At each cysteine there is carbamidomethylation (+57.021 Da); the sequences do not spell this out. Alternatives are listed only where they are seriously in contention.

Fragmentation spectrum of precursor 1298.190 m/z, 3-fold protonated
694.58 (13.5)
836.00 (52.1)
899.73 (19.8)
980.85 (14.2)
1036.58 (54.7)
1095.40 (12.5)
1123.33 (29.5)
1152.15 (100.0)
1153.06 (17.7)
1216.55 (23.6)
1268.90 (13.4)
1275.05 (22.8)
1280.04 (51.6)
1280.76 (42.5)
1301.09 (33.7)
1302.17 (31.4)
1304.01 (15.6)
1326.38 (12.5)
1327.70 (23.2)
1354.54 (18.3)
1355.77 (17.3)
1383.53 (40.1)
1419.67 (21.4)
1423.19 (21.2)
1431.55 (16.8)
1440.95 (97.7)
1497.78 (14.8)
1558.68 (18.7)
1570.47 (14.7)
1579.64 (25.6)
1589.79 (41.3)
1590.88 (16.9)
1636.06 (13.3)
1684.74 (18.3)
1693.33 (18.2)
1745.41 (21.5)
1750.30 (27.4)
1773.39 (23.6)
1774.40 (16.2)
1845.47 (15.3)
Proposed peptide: no reliable match
Neutral mass: 3891.548 Da

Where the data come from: organism=Arabidopsis thaliana. Experimental condition: strain: Columbia-0; genotype: wild type; time: 10 d growth, 5 min treatment; medium: modified Murashige and Skoog liquid medium with 1% sucrose; extract: soluble fraction, phosphopeptides enriched by TiO2; fraction: SCX fraction 7. Measurements were performed with LTQ Orbitrap as the instrument. Fragment masses are of low resolution, good to about 0.5 m/z.